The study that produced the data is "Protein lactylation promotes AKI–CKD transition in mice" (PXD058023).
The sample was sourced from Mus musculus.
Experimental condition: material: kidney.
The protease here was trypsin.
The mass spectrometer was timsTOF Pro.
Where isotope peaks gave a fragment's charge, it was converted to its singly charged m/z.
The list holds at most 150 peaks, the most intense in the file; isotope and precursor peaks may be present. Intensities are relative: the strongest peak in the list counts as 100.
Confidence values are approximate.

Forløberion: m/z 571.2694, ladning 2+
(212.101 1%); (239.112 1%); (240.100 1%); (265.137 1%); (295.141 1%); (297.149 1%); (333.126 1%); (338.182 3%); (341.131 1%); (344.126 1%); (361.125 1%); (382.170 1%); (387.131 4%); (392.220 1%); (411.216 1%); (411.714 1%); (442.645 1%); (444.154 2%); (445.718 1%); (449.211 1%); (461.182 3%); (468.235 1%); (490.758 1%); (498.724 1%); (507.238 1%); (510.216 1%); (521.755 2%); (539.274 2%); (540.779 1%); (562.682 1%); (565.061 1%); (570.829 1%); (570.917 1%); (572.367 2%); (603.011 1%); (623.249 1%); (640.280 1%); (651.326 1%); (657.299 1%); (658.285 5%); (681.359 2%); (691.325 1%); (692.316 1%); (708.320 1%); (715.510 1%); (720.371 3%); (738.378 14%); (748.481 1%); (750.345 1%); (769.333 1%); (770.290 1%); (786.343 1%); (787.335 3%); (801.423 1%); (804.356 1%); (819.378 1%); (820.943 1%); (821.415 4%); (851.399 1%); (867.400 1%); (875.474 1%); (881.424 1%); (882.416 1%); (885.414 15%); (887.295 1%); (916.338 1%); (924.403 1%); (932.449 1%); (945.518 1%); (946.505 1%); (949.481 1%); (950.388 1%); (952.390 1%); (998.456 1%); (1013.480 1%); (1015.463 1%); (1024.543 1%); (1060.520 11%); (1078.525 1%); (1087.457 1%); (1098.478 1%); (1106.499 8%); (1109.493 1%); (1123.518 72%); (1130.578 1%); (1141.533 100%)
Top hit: QQM[+15.9949]GK[+86.0368]EYR (confidence 90%)
PTMs: oxidation on M3 and hydroxyisobutyrylation on K5; Formula: C47H76N14O17S; Calculated mass: 1140.5234 Da; Mass error: +0.8 ppm; From protein: 14-3-3 protein beta/alpha (Ywhab, Q9CQV8); Taxon: Mus musculus; Residues whose order the peaks leave open: K5-E6, Y7-R8
Fragment matches:
- 1141.53: prec
- 885.41: y6
- 738.38: y5
- 658.29: b5-NH3
- 387.13: b3-NH3
- 821.42: y6-CH4SO
- 461.18: b4
- 338.18: y2
- 787.34: b6-NH3
- 720.37: y5-H2O
- 681.36: y4
- 444.15: b4-NH3
- 539.27: prec-CH4SO++
- 804.36: b6
- 498.72: y7-NH3++
- 786.34: b6-H2O
- 507.24: y7++
- 1013.48: y7
- 449.21: y3-H2O
- 867.40: y6-H2O
- 333.13: internal QM[+15.9949]G
- 240.10: b2-NH3
- 657.30: b5-H2O
- 239.11: b2-H2O
- 950.39: b7-NH3
- 949.48: y7-CH4SO